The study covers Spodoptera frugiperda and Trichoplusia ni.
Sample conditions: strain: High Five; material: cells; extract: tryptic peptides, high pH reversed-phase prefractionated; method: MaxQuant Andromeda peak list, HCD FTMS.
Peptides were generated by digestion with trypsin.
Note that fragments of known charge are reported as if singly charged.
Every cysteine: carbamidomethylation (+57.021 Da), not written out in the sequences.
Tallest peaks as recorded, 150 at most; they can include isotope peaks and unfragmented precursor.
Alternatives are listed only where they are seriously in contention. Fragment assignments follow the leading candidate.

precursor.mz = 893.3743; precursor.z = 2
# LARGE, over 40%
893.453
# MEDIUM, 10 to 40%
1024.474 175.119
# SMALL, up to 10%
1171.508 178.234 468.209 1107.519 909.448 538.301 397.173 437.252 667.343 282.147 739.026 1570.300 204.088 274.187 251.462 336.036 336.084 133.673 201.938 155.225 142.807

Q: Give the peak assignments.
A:
y1: 175.119
y2: 274.187
y3: 437.252
y4: 538.301
y5: 667.343
y7: 909.448
y8: 1024.474
y9: 1171.508
b3: 282.147
b4: 397.173
b5: 468.209

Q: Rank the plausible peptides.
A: (-17.03)-QAVDAM(+15.99)M(+15.99)DNQETYVR [almost certain, 99%]

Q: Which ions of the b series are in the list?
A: b3, b4 and b5.

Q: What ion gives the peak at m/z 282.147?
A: That's b3 at m/z 282.147, in other words the first 3 residues (QAV), charge 1+.

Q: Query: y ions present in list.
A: y1, y2, y3, y4, y5, y7, y8 and y9.

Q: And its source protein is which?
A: Uncharacterized protein LOC118268125 isoform X1 (LOC118268125, A0A9R0ECA2, Spodoptera frugiperda), residues 294 to 308; the same sequence is also encoded elsewhere (other genes: 2).